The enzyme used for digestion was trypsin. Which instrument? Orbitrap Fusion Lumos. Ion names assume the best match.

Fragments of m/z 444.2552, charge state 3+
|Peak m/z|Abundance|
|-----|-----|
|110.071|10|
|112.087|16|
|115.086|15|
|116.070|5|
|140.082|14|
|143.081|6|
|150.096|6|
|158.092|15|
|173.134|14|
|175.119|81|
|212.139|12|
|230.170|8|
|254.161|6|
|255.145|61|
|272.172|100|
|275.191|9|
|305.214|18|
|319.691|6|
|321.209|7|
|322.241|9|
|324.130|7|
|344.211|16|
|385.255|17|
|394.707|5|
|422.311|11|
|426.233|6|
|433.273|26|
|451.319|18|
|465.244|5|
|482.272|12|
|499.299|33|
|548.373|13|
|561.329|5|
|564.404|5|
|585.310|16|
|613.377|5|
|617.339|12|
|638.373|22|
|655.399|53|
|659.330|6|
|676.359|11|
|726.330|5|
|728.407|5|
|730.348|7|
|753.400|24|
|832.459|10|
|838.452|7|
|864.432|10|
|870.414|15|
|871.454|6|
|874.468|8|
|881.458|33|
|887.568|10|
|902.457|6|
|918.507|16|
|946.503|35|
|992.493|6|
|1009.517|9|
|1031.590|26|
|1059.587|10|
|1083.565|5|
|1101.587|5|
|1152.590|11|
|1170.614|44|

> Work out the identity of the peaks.
y1+ (175.119), y2+ (272.172), y3+ (385.255), y4+ (499.299), y5+ (655.399), b1+ (433.273), b2+ (561.329), b3+ (676.359), b4+ (832.459), b5+ (946.503), b6+ (1059.587), y1-NH3+ (158.092), y2-H2O+ (254.161), y2-NH3+ (255.145), y4-NH3+ (482.272), y5-NH3+ (638.373), y5-NH3++ (319.691), y6-NH3+ (753.400), y7-NH3+ (881.458), b3-NH3+ (659.330), b5-NH3++ (465.244), a5+ (918.507), a6+ (1031.590), Imm-R-NH3 (112.087), whole tag (305.214)

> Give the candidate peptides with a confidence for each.
1) [TMTpro]-QQDRNIPR: confident, 99%

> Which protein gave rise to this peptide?
DnaJ homolog subfamily B member 11 (Dnajb11, Q99KV1), residues 123 to 130.

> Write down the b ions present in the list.
b1, b2, b3, b4, b5 and b6.

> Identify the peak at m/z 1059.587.
Assignment for m/z 1059.587: b6+, i.e. the first 6 residues (QQDRNI), charge 1+.

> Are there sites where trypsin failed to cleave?
The enzyme failed to cut after R4, giving a count of 1.